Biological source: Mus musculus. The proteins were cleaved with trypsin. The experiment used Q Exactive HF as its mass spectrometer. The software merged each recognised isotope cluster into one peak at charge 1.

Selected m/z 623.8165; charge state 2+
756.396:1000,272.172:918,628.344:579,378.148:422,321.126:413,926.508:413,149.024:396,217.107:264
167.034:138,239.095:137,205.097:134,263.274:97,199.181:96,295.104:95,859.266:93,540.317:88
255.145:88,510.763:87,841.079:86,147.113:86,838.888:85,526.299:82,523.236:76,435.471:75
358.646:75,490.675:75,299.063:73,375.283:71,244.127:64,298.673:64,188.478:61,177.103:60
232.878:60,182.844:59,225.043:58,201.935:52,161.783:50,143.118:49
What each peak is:
272.172  y2 +PR
628.344  y5 +ENI
756.396  y6 +Q
926.508  y8 +GI
321.126  b2 +[+42.0106]-MF
378.148  b3 +G
255.145  y2-NH3
177.103  int. FG-CO
205.097  int. FG
Potential peptides: {"[+42.0106]-MFGIQENIPR": 0.99}
Formula: C55H87N15O16S; Calculated monoisotopic mass: 1245.6176 Da; Precursor error: +0.7 ppm; Intensity explained: 59%; Neutral mass: 1245.618 Da; Order not fixed by the main ion series: M1-F2, E6-I8, P9-R10